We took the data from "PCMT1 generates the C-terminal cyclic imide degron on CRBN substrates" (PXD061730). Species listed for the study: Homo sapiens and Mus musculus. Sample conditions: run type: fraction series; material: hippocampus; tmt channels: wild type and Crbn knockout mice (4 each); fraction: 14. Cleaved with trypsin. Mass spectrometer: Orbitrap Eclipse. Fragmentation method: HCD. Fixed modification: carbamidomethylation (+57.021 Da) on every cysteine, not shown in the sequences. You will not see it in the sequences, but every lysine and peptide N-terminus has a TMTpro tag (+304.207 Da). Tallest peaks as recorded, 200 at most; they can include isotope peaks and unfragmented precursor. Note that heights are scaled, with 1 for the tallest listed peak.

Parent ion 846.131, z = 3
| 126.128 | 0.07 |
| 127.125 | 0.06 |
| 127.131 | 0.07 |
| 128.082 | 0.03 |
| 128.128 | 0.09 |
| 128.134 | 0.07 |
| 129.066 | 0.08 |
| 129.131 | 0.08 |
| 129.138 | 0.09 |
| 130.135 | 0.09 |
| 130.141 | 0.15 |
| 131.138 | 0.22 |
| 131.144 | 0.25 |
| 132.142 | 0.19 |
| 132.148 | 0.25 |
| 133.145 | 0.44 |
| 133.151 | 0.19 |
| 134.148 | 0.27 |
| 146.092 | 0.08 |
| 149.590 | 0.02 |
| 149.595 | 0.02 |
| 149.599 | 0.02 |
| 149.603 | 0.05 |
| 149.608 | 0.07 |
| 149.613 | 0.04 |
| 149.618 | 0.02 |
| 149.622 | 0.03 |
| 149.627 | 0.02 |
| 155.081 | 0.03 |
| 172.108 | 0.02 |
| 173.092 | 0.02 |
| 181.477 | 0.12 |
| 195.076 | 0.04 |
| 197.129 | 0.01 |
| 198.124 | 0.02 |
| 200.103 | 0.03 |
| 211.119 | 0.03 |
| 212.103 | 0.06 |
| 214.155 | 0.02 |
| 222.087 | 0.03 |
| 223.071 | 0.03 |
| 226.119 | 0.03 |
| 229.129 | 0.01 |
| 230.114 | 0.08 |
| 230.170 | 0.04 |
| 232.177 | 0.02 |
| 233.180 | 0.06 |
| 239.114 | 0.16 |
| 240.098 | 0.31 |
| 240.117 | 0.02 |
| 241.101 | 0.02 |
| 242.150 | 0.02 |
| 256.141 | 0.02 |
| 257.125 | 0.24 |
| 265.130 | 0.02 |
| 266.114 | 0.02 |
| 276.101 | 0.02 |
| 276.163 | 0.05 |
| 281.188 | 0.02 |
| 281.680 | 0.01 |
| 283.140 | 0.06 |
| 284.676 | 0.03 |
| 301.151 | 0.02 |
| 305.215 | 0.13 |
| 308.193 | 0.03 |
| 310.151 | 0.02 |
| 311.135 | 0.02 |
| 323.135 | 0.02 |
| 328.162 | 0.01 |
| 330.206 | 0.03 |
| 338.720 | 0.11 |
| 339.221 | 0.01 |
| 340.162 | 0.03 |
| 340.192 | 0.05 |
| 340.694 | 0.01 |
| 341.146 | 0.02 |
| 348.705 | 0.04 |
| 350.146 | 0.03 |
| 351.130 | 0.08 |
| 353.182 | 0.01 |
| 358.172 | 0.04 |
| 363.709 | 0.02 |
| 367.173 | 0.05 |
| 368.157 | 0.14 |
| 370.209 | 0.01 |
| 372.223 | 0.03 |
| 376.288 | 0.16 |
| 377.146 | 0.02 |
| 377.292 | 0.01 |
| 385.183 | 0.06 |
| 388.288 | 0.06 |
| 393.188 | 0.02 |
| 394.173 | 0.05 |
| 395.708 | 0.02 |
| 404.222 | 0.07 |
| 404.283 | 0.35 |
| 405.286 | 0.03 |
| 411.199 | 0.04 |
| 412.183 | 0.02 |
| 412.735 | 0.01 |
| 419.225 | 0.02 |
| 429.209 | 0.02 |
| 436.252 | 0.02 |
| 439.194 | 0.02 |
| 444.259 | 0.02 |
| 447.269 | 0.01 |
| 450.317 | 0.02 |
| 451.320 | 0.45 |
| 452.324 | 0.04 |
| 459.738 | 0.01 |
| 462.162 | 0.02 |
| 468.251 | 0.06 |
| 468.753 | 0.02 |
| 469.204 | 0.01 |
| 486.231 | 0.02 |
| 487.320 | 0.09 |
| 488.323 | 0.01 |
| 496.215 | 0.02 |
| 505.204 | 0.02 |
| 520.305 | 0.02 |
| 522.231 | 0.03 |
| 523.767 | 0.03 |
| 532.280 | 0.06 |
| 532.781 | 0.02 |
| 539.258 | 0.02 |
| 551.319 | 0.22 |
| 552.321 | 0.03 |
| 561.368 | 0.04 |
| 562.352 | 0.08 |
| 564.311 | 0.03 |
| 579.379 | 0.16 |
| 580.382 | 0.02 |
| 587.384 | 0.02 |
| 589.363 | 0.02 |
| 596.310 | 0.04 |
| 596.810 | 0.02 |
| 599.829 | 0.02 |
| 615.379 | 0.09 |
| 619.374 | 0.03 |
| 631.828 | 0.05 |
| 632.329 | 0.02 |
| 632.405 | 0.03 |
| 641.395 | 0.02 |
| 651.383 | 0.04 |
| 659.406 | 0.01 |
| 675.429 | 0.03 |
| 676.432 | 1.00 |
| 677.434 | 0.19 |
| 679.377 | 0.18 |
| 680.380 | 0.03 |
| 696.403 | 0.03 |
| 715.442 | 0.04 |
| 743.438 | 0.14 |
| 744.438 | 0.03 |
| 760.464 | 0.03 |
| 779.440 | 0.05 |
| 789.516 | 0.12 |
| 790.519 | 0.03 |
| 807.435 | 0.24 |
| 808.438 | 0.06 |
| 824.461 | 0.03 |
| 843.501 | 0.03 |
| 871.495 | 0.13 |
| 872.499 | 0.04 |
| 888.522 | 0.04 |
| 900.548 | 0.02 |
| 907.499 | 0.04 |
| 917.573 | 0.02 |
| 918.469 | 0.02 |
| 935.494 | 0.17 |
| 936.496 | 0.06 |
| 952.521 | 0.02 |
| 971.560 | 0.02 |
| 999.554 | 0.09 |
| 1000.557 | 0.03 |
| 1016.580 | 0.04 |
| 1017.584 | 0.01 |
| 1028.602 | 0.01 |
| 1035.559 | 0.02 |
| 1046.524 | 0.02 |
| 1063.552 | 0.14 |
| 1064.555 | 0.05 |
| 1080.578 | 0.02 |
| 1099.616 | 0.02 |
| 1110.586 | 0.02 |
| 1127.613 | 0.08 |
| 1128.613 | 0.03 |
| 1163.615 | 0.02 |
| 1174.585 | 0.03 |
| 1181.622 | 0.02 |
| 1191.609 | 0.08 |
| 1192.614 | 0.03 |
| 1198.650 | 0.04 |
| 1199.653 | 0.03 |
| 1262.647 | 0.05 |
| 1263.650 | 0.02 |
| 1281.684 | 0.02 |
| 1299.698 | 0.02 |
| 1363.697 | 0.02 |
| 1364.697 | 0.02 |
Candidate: VM(ox)QQQQQATQQQLPQK
Posterior probability: 0.99
Explained intensity: 72%; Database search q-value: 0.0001; Precursor neutral mass: 2535.371 Da
Ion assignments:
- y_1, 451.320
- y_2, 579.379
- y_3, 676.432
- y_3^2, 338.720
- y_4, 789.516
- y_5, 917.573
- b_1, 404.283
- b_2, 551.319
- b_3, 679.377
- b_4, 807.435
- b_5, 935.494
- b_6, 1063.552
- b_7, 1191.609
- b_8, 1262.647
- b_9, 1363.697
- y_2-18, 561.368
- y_2-17, 562.352
- y_2-17^2, 281.680
- y_3-17, 659.406
- y_3-17^2, 330.206
- y_5-17, 900.548
- y_6-17, 1028.602
- b_2-64, 487.320
- b_3-64, 615.379
- b_4-64, 743.438
- b_5-64, 871.495
- b_5-17, 918.469
- b_6-64, 999.554
- b_6-17, 1046.524
- b_7-64, 1127.613
- b_7-17, 1174.585
- b_8-64, 1198.650
- b_9-64, 1299.698
- a_1, 376.288
- a_3, 651.383
- a_4, 779.440
- a_5, 907.499
- a_6, 1035.559
- a_7, 1163.615
- AT-18 internal, 155.081
- QA-28 internal, 172.108
- AT internal, 173.092
- PQ-28 internal, 198.124
- QA internal, 200.103
- TQ-18 internal, 212.103
- QL-28 internal, 214.155
- PQ internal, 226.119
- QQ-28 internal, 229.129
- TQ internal, 230.114
- QL internal, 242.150
- QQ internal, 257.125
- M(ox)Q internal, 276.101
- QAT-18 internal, 283.140
- QAT internal, 301.151
- QQA internal, 328.162
- TQQ-18 internal, 340.162
- TQQ internal, 358.172
- QQL internal, 370.209
- QQQ internal, 385.183
- QQAT internal, 429.209
- TQQQ internal, 486.231
- whole tag, 305.215
- reporter, 126.128
- reporter, 127.125
- reporter, 127.131
- reporter, 128.128
- reporter, 128.134
- reporter, 129.131
- reporter, 129.138
- reporter, 130.135
- reporter, 130.141
- reporter, 131.138
- reporter, 131.144
- reporter, 132.142
- reporter, 132.148
- reporter, 133.145
- reporter, 133.151
- reporter, 134.148
- y_3^2+i, 339.221
- a_1+i, 377.292
- b_1+i, 405.286
- y_1+i, 452.324
- b_2-64+i, 488.323
- b_2+i, 552.321
- y_2+i, 580.382
- y_3+i, 677.434
- b_3+i, 680.380
- b_4-64+i, 744.438
- y_4+i, 790.519
- b_4+i, 808.438
- b_5-64+i, 872.499
- b_5+i, 936.496
- b_6-64+i, 1000.557
- b_6+i, 1064.555
- b_7-64+i, 1128.613
- b_7+i, 1192.614
- b_8-64+i, 1199.653
- b_8+i, 1263.650
- b_9+i, 1364.697